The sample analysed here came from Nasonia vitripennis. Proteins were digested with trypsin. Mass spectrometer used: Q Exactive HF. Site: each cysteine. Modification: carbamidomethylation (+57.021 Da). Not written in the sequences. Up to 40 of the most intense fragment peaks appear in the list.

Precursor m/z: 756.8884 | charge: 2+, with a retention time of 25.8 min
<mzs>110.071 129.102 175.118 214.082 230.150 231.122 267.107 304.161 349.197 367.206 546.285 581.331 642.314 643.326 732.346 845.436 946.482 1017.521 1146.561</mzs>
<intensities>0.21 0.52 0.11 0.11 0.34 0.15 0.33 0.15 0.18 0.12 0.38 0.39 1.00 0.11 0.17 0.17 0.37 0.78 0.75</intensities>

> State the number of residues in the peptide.
A total of 13 residues.

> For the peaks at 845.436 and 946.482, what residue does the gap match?
gap=101.046; residue=threonine (T); residue mass=101.048

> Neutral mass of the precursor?
Taking the proton mass 1.00728 off the m/z and then multiplying by 2 gives 1511.762 Da.

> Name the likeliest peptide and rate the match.
1. TKHEATIADLEER | almost certain, 99%

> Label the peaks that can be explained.
642.314 y11^2; 1017.521 y9; 1146.561 y10; 546.285 y4; 946.482 y8; 230.150 b2; 267.107 internal HE; 110.071 imm. H; 349.197 b3-H2O; 845.436 y7; 732.346 y6; 304.161 y2; 367.206 b3; 175.118 y1